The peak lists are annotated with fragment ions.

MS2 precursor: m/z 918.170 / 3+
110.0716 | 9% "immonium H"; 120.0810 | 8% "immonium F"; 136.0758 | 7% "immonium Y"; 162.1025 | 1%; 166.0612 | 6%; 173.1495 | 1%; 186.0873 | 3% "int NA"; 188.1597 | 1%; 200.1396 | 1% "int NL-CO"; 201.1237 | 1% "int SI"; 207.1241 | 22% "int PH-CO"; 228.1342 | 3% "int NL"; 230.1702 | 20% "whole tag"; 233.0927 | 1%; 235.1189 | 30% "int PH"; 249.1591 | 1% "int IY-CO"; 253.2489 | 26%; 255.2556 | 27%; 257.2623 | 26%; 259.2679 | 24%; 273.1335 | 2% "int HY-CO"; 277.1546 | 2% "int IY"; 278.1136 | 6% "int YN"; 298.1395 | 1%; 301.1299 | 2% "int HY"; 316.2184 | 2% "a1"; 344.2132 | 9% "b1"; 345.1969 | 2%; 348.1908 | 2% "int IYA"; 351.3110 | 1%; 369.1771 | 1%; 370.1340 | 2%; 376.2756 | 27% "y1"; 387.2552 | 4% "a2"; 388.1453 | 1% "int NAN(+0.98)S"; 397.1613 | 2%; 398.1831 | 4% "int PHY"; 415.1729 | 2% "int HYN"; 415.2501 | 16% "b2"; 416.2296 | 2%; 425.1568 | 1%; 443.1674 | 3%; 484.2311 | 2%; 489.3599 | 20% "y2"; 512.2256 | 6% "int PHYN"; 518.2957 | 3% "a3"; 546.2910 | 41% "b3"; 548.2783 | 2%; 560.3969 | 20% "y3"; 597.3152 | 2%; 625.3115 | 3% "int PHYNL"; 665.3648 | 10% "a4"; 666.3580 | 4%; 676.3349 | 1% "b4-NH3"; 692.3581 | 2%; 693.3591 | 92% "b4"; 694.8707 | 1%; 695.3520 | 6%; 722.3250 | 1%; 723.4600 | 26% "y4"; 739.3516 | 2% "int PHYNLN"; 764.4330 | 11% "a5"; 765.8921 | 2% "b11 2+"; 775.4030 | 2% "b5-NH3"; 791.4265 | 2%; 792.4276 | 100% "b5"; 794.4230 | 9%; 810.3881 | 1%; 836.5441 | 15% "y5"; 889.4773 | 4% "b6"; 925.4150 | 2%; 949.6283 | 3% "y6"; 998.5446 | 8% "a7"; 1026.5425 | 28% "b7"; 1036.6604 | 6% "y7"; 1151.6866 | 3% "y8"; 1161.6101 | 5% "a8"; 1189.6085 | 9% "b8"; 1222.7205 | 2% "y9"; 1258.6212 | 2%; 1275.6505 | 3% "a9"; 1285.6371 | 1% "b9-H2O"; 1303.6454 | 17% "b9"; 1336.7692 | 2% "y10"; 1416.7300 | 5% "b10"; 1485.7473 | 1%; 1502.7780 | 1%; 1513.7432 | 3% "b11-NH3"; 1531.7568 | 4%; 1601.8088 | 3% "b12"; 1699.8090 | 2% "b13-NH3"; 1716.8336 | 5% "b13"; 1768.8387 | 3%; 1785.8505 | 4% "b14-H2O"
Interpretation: (+229.16)-NAMFVPHYNLNAN(+0.98)SIIYALK(+229.16) (99%)
Calculated mass: 2751.4824 Da
Intensity explained: 79%
Bond coverage: 19 of 19
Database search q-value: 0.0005
Measured neutral mass: 2751.488 Da
Order not fixed by the main ion series: none

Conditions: Biological source: Lathyrus oleraceus subsp. oleraceus. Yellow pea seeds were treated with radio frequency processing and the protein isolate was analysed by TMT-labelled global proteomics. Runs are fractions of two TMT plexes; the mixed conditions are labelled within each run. Sample conditions: material: seed protein isolate. The proteins were cleaved with trypsin. Spectra from Q Exactive.